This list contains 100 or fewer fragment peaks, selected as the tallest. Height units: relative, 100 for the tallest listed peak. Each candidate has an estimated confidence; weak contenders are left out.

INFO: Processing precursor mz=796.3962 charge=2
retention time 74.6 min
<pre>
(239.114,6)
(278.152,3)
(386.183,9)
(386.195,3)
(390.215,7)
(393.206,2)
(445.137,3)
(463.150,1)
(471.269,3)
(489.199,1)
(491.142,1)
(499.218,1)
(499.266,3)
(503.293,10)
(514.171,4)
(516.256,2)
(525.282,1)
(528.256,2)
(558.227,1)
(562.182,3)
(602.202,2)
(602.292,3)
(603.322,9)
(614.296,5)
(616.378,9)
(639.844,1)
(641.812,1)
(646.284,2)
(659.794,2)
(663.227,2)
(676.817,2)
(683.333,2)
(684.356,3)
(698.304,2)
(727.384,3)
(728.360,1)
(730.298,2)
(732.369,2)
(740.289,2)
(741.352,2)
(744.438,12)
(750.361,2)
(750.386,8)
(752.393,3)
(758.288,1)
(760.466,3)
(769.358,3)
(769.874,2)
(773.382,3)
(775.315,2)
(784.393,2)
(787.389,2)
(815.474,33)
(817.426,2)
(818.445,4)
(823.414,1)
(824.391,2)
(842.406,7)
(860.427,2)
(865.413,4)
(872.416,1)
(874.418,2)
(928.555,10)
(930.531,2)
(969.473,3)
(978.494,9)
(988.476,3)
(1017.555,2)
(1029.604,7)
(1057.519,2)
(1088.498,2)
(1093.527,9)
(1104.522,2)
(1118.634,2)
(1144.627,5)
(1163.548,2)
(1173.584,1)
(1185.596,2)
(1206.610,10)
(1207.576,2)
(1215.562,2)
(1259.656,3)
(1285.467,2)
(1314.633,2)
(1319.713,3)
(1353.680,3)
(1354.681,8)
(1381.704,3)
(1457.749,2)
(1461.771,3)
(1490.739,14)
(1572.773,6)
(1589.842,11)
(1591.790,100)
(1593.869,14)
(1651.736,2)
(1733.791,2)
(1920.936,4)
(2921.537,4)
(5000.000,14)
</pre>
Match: THFIDIDFPEVMK
Conf.: 0.99
Other possibilities: none in contention
Mods: none
Elemental formula: C74H110N16O21S
Matched intensity: 43%
Backbone bonds with an ion: 10 of 12
Precursor neutral mass: 1590.778 Da
Residues the ladder does not order: P9-E10, M12-K13
Fragment matches: 239.114 b2+ | 278.152 y2+ | 386.183 b3+ | 471.269 a4+ | 489.199 internal DFPE | 499.266 b4+ | 603.322 y5+ | 614.296 b5+ | 727.384 b6+ | 732.369 y6-H2O+ | 750.386 y6+ | 787.389 prec-H2O++ | 824.391 b7-H2O+ | 842.406 b7+ | 865.413 y7+ | 978.494 y8+ | 1093.527 y9+ | 1206.610 y10+ | 1215.562 b10+ | 1314.633 b11+ | 1353.680 y11+ | 1490.739 y12+ | 1591.790 prec+

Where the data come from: The biological material was derived from Adineta vaga. Experimental condition: material: whole animal soluble protein extract. The digest was prepared with trypsin. Instrument: timsTOF Pro.